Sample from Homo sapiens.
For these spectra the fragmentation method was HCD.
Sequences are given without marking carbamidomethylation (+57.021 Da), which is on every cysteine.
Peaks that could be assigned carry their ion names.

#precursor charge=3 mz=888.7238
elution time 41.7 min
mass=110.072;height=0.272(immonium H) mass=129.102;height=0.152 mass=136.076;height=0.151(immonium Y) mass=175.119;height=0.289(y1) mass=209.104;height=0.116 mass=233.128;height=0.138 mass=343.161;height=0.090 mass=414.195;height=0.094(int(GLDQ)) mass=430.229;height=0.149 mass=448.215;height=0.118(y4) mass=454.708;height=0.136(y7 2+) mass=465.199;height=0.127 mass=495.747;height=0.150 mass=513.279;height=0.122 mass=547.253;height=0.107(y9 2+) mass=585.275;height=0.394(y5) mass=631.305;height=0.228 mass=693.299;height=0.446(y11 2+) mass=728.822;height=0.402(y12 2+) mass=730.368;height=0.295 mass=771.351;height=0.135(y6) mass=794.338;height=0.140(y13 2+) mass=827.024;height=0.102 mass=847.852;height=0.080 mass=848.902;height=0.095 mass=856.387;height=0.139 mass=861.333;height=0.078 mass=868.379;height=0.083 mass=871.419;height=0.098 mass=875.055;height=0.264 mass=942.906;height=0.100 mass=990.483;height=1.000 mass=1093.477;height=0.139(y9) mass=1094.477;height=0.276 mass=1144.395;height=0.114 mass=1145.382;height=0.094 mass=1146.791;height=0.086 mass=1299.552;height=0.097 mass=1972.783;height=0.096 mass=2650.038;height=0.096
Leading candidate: [Acetyl]-GEHIGLDQGQMAYEGQHWHASDR
Reliability: highly likely
Could also be: n/a
PTMs: acetylation on the N-terminus; Explained intensity: 39%; Bond coverage: 9 of 22; Protein's organism: Homo sapiens; Measured neutral mass: 2663.150 Da